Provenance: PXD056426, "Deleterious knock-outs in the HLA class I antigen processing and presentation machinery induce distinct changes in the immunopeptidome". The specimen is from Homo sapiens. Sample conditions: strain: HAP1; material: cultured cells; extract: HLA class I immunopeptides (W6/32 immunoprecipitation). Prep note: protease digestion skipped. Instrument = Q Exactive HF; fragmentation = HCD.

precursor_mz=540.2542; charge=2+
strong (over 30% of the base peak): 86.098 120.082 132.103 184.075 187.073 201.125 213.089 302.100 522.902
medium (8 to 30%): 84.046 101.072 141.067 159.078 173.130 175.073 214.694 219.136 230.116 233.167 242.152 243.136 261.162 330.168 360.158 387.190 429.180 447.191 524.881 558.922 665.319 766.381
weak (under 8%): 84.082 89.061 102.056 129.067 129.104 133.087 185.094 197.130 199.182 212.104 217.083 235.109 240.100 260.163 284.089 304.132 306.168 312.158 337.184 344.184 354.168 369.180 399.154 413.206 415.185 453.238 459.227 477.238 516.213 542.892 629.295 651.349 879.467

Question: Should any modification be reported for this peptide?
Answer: No modification to report.

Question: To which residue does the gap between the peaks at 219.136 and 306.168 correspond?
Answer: That is a gap of 87.032, so it matches serine (S) (residue mass 87.032).

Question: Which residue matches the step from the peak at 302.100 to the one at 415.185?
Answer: Gap: 113.085 | Match: leucine or isoleucine (L/I) | Residue mass: 113.084

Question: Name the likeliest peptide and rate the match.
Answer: GEDIPDFSSL
Confidence: secure, 99%

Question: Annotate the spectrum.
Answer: 86.098 immonium L/I, 302.100 b3, 120.082 immonium F, 201.125 y2-18, 132.103 y1, 213.089 internal PD, 187.073 b2, 360.158 internal PDF, 219.136 y2, 665.319 y6, 159.078 a2, 84.046 immonium E-18, 387.190 a4, 447.191 internal PDFS, 175.073 internal SS, 185.094 internal PD-28, 306.168 y3, 284.089 b3-18, 235.109 internal FS, 102.056 immonium E, 415.185 b4, 453.238 y4

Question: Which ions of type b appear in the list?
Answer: b2, b3 and b4.

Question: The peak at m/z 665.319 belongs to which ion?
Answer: The peak at m/z 665.319 is assigned to y6, which represents the last 6 residues (PDFSSL), charge 1+.

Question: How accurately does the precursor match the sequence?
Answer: That is an error of +11.1 ppm, since the calculated m/z is 540.2482.

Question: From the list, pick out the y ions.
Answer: y1, y2, y3, y4 and y6.